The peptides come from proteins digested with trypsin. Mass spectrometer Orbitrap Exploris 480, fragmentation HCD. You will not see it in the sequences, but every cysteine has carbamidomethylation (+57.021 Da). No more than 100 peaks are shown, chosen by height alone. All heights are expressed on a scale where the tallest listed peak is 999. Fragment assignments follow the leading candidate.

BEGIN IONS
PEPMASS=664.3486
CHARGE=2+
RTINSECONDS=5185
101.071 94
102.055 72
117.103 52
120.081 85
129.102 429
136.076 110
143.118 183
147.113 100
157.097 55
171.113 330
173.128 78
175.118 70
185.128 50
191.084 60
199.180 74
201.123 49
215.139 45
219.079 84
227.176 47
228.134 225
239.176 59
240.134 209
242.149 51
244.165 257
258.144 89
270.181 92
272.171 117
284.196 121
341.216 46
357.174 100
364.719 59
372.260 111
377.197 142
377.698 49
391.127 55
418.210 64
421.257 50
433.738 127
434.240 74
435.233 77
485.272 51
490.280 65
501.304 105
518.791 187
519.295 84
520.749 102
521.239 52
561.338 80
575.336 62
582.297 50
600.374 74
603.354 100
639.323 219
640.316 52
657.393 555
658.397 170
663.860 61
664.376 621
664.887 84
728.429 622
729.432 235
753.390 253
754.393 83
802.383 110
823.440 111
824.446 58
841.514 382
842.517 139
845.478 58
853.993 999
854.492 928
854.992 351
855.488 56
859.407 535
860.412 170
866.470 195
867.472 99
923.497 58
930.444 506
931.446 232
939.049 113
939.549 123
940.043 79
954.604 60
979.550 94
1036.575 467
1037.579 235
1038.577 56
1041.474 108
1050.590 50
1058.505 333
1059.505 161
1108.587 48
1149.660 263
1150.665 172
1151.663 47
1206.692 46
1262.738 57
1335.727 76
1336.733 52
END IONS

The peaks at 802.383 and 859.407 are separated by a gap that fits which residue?
The interval measures 57.024 and matches glycine (G), residue mass 57.021.

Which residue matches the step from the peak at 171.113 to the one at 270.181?
The peaks are 99.068 apart, matching valine (V) with residue mass 99.068.

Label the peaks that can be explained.
175.118 (y1); 272.171 (y2); 435.233 (y3); 582.297 (y4); 639.323 (y5); 802.383 (y6); 859.407 (y7); 930.444 (y8); 1058.505 (y9); 171.113 (b2); 270.181 (b3); 418.210 (y3-17); 1041.474 (y9-17); 521.239 (y9-17^2+); 143.118 (a2); 341.216 (int LVQ); 101.071 (Q immonium); 120.081 (F immonium); 136.076 (Y immonium); 860.412 (y7 isotope); 931.446 (y8 isotope); 1059.505 (y9 isotope)

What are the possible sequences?
GLVQAGYGFYPR (90%)
Likely interfering peptide: LGIPLREQEILAGVEKPK (3+, m/z 664.06): 147.113 (y1); 244.165 (y2); 284.196 (b3); 372.260 (y3); 501.304 (y4); 600.374 (y5); 657.393 (y6); 728.429 (y7); 841.514 (y8); 1036.575 (b9); 1149.660 (b10); 1262.738 (b11)